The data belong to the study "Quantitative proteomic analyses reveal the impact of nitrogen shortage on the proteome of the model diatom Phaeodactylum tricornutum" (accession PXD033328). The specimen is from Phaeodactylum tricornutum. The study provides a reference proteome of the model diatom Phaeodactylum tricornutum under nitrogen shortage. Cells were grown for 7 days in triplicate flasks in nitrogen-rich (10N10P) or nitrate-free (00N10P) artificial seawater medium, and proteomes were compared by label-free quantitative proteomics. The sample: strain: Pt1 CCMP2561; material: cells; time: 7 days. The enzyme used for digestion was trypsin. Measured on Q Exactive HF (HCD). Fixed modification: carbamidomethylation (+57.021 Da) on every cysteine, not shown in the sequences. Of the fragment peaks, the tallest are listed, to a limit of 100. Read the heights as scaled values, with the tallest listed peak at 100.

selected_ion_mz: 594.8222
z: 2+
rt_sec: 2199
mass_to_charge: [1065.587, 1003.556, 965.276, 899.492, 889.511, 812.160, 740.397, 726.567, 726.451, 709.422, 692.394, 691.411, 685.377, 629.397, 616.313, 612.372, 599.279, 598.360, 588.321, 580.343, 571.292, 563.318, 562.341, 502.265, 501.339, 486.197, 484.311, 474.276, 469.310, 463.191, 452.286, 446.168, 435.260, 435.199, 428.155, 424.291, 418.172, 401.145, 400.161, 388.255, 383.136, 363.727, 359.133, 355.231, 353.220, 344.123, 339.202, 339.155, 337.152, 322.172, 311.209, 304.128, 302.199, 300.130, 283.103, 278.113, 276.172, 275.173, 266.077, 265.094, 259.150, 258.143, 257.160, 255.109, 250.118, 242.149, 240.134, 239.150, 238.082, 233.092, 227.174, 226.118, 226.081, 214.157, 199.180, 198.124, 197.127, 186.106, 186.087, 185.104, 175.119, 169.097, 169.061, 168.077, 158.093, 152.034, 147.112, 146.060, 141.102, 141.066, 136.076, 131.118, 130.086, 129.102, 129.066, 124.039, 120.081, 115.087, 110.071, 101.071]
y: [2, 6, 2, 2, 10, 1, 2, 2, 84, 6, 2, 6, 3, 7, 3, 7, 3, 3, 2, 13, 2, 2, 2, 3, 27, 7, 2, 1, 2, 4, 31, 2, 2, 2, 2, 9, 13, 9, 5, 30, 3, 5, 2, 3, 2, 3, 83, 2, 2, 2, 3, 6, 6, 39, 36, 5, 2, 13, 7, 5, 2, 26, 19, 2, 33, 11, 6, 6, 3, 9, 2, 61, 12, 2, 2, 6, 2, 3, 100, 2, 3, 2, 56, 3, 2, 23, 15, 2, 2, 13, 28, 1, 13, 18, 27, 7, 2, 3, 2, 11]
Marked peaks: 186.087 -> b2, 726.451 -> y6, 339.202 -> int(PQL), 226.118 -> int(PQ), 169.061 -> b2-NH3, 300.130 -> b3, 283.103 -> b3-NH3, 250.118 -> int(NY-CO), 452.286 -> int(PQLL), 388.255 -> y3, 136.076 -> imm. Y, 501.339 -> y4, 258.143 -> y2-NH3, 257.160 -> y2-H2O, 129.102 -> y1-H2O, 147.112 -> y1, 130.086 -> y1-NH3, 580.343 -> int(PQLLQ), 275.173 -> y2, 101.071 -> imm. Q, 242.149 -> int(QL), 889.511 -> y7, 629.397 -> y5, 612.372 -> y5-NH3, 1003.556 -> y8, 198.124 -> int(PQ-CO), 709.422 -> y6-NH3, 278.113 -> int(NY), 363.727 -> y6^2, 463.191 -> b4, 355.231 -> int(QLL), 168.077 -> b2-H2O, 502.265 -> int(YPQL), 158.093 -> a2, 214.157 -> int(QL-CO), 435.199 -> a4, 227.174 -> int(LL), 484.311 -> y4-NH3, 199.180 -> int(LL-CO), 446.168 -> b4-NH3
Assignment: GQNYPQLLQK
P(correct): 99%
Competing matches: -
Mods: none
Mass error: -0.0 ppm
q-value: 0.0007
Species: Phaeodactylum tricornutum
Residues the ladder does not order: G1-Q2